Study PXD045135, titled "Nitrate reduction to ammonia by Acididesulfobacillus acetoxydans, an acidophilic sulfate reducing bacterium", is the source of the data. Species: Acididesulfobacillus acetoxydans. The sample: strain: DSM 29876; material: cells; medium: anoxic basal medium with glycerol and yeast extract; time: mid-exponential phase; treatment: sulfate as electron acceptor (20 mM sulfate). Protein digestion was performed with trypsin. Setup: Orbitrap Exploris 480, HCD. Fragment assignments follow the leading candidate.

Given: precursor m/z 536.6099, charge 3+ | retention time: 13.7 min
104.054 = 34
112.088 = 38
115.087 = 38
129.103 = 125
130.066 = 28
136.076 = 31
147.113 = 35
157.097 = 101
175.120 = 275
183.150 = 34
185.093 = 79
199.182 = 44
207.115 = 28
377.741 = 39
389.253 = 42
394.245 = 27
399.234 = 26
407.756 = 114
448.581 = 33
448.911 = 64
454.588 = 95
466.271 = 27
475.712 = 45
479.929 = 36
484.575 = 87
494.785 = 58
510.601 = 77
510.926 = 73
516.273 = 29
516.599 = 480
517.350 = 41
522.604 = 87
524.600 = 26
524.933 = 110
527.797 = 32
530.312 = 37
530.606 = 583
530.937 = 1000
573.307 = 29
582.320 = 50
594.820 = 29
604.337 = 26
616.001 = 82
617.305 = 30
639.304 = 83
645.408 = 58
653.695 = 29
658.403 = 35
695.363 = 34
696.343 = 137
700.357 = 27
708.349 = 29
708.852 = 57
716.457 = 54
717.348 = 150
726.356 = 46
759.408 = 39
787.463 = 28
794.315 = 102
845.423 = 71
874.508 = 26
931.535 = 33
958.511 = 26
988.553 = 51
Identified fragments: 175.120: y1 +R, 658.403: y5, 407.756: y6^2 +R, 454.588: y10^3, 794.315: b6, 475.712: b7^2 +R, 639.304: b10^2 +VVE, 717.348: b11^2 +R, 594.820: y9-NH3^2, 708.349: b11-H2O^2, 530.606: prec-H2O^3, 530.937: prec-NH3^3, 104.054: M immonium, 112.088: R-NH3 immonium
Rank 1: MDREFDRVVERR
Probability: 90%
Formula: C66H110N24O21S
Calculated mass: 1606.7998 Da
Intensity explained: 47%
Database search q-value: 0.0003
Protein: cysteine-S-conjugate beta-lyase (DEACI_1567, A0A8S0WG61)
Position in protein: 1-12
Species: Acididesulfobacillus acetoxydans
Observed mass: 1606.808 Da
Another precursor seems to contribute: SPLTGGIKESNAGGSAAQKLTR [z=4] - 185.093: b2, 389.253: y3, 517.350: y4, 645.408: y5, 931.535: y9, 988.553: y10